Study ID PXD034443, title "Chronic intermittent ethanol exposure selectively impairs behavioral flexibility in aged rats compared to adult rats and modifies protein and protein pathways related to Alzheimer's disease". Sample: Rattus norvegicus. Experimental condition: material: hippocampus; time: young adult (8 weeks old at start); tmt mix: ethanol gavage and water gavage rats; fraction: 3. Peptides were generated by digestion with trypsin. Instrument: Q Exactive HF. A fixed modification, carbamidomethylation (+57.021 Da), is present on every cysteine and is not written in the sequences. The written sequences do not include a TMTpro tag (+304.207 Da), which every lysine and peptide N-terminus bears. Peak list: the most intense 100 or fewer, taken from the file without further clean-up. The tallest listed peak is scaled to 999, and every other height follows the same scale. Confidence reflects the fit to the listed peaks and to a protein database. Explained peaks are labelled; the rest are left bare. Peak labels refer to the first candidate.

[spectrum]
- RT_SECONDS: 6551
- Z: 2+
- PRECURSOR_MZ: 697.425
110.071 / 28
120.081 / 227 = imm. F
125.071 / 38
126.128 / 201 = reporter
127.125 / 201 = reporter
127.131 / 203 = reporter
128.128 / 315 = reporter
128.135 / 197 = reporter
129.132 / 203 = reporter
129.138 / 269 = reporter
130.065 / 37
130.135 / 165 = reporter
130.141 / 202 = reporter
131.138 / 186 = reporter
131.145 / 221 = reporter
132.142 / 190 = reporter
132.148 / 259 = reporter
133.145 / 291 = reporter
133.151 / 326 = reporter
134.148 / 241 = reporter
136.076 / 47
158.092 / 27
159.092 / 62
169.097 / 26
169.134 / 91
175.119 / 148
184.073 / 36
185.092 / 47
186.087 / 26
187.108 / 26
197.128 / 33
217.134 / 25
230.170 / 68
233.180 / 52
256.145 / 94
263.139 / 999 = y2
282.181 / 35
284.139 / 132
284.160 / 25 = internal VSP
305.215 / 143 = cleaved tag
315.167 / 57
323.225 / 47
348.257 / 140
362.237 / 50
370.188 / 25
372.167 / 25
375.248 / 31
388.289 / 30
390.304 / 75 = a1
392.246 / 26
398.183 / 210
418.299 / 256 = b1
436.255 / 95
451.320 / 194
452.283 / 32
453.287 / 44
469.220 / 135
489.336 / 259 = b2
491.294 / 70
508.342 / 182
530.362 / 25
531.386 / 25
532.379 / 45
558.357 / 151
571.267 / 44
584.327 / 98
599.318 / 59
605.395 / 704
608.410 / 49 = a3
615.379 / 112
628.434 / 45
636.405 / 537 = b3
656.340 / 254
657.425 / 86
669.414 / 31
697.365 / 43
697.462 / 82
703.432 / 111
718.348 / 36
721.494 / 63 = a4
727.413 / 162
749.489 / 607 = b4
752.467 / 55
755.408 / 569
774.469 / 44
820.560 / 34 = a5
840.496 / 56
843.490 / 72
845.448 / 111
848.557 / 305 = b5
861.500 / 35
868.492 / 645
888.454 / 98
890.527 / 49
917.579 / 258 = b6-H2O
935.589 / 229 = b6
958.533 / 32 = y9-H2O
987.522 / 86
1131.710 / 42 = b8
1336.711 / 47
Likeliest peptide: LAFLVSPVPF, very high
Mods: only the fixed ones
Molecular formula: C64[13C]7H109N11[15N]2O15
Calculated mass: 1392.8342 Da
Intensity explained: 55%
Backbone bonds with an ion: 7 of 9
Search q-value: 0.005
Species: Rattus norvegicus
Precursor neutral mass: 1392.835 Da
Order not fixed by the main ion series: P7-V8, P9-F10